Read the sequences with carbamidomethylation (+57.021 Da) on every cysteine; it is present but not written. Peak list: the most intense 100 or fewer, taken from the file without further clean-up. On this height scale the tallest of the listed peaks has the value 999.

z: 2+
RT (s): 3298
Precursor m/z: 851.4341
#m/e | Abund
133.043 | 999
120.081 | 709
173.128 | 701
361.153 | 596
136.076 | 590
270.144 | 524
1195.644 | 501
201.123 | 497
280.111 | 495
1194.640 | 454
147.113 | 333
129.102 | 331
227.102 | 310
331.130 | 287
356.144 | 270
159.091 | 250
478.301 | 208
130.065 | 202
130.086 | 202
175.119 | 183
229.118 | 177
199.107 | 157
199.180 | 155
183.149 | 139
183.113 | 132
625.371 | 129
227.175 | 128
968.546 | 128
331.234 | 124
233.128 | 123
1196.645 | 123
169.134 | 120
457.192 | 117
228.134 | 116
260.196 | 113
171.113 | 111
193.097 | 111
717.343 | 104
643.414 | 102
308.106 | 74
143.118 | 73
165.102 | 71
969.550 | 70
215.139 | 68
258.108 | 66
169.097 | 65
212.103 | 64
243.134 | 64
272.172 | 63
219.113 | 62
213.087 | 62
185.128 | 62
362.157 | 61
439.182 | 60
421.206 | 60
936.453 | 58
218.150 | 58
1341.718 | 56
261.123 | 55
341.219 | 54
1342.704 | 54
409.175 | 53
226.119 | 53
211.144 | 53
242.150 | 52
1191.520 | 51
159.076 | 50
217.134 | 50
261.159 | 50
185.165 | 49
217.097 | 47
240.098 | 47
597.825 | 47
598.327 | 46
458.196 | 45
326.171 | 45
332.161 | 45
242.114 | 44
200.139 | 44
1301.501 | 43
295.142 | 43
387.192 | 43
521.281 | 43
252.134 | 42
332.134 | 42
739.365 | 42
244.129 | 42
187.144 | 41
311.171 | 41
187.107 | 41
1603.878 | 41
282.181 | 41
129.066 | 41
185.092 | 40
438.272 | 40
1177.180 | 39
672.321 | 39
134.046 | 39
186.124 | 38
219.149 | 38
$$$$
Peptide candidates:
  SLCFPEETLFFALK | firm, 99%
Modifications: only the fixed ones
Formula: C81H120N16O22S
Error: +3.1 ppm
Intensity explained: 50%
Cleavages seen: 9 of 13
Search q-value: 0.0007
Order not shown by the fragments: S1-L2, P5-E6, E7-L9
Ions assigned:
147.11 y1+
260.20 y2+
331.23 y3+
478.30 y4+
625.37 y5+
968.55 y8+
1194.64 y10+
597.83 y10++
1341.72 y11+
201.12 b2+
361.15 b3+
129.10 y1-H2O+
130.09 y1-NH3+
183.11 b2-H2O+
173.13 a2+
356.14 internal PEE
457.19 internal PEET
717.34 internal PEETLF
120.08 Imm-F
133.04 Imm-C(cam)
134.05 Imm-C(cam) iso1
362.16 b3+ iso1
458.20 internal PEET iso1
598.33 y10++ iso1
969.55 y8+ iso1
1195.64 y10+ iso1
1196.65 y10+ iso2

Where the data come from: Enzyme used for proteolysis: trypsin. Spectra were acquired by HCD fragmentation; the instrument was Q Exactive.